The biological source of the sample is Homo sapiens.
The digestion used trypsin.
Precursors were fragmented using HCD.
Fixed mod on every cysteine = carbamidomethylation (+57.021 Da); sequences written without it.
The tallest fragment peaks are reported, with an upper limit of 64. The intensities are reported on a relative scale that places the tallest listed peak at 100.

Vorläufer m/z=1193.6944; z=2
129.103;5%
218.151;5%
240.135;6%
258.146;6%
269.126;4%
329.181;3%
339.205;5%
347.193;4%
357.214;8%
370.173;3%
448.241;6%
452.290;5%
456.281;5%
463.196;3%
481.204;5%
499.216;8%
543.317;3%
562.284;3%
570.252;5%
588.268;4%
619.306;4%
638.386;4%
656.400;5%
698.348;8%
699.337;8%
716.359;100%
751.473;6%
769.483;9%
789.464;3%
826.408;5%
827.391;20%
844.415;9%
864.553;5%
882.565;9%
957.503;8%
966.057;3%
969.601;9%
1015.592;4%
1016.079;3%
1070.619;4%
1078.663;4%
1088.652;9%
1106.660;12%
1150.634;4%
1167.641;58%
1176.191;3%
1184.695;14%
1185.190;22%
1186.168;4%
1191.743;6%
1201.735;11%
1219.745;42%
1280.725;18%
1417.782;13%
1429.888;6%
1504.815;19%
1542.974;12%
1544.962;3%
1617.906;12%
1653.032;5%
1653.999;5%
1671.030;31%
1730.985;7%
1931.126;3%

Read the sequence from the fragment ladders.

For precursor m/z 1193.6944 and charge 2+: neutral mass 2385.374 Da.

The y series goes from the C-terminus, and its starting value is water plus a proton (19.018):
y2 218.151: +199.133 = tentatively A + K, order unknown
y3 347.193: +129.042 = E
y4 448.241: +101.048 = T
y5 562.284: +114.043 = N
y6 619.306: +57.022 = G
y7 716.359: +97.053 = P
y8 844.415: +128.056 = Q
y9 957.503: +113.088 = L/I
y11 1167.641: +210.138 = tentatively L/I + P, order unknown
y12 1280.725: +113.084 = L/I
y13 1417.782: +137.057 = H
y14 1504.815: +87.033 = S
y15 1617.906: +113.091 = L/I
y16 1730.985: +113.079 = L/I
The last y ion falls 655.40 short of MH+, which corresponds to residues left unassigned

b series, reading in from the N-terminus, initial value a proton (1.007):
b2 258.146: +257.139 = tentatively E + K, or R + T, order unknown
b3 357.214: +99.068 = V
b4 456.281: +99.067 = V
b5 543.317: +87.036 = S
b6 656.400: +113.083 = L/I
b7 769.483: +113.083 = L/I
b8 882.565: +113.082 = L/I
b9 969.601: +87.036 = S
b10 1106.660: +137.059 = H
b11 1219.745: +113.085 = L/I
b13 1429.888: +210.143 = tentatively L/I + P, order unknown
b14 1542.974: +113.086 = L/I
b15 1671.030: +128.056 = Q

That gives <gap 257.139>VVSLLLSHL<gap 210.143>LQPGNTE<gap 199.133>; these steps do not settle the rest. Read L as L or I.

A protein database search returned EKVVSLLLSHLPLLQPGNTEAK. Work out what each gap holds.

The gap of 257.139 is EK, calculated 257.138.
The gap of 210.143 is PL, calculated 210.137.
The gap of 199.133 is AK, calculated 199.132.
The peptide's calculated mass is 2385.363 Da.

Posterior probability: 99%
Interpreted peaks:
m/z 129.103: y_1-H2O
m/z 218.151: y_2
m/z 240.135: b_2-H2O
m/z 258.146: b_2
m/z 269.126: internal PGN
m/z 329.181: y_3-H2O
m/z 339.205: b_3-H2O
m/z 347.193: y_3
m/z 357.214: b_3
m/z 370.173: internal PGNT
m/z 448.241: y_4
m/z 452.290: internal PLLQ
m/z 456.281: b_4
m/z 499.216: internal PGNTE
m/z 543.317: b_5
m/z 562.284: y_5
m/z 570.252: internal PGNTEA
m/z 619.306: y_6
m/z 638.386: b_6-H2O
m/z 656.400: b_6
m/z 698.348: y_7-H2O
m/z 699.337: y_7-NH3
m/z 716.359: y_7
m/z 751.473: b_7-H2O
m/z 769.483: b_7
m/z 826.408: y_8-H2O
m/z 827.391: y_8-NH3
m/z 844.415: y_8
m/z 864.553: b_8-H2O
m/z 882.565: b_8
m/z 957.503: y_9
m/z 966.057: y_18^2
m/z 969.601: b_9
m/z 1015.592: y_19^2
m/z 1078.663: a_10
m/z 1088.652: b_10-H2O
m/z 1106.660: b_10
m/z 1167.641: y_11
m/z 1184.695: prec-H2O^2
m/z 1185.190: prec-NH3^2
m/z 1191.743: a_11
m/z 1201.735: b_11-H2O
m/z 1219.745: b_11
m/z 1280.725: y_12
m/z 1417.782: y_13
m/z 1429.888: b_13
m/z 1504.815: y_14
m/z 1542.974: b_14
m/z 1617.906: y_15
m/z 1653.999: b_15-NH3
m/z 1671.030: b_15
m/z 1730.985: y_16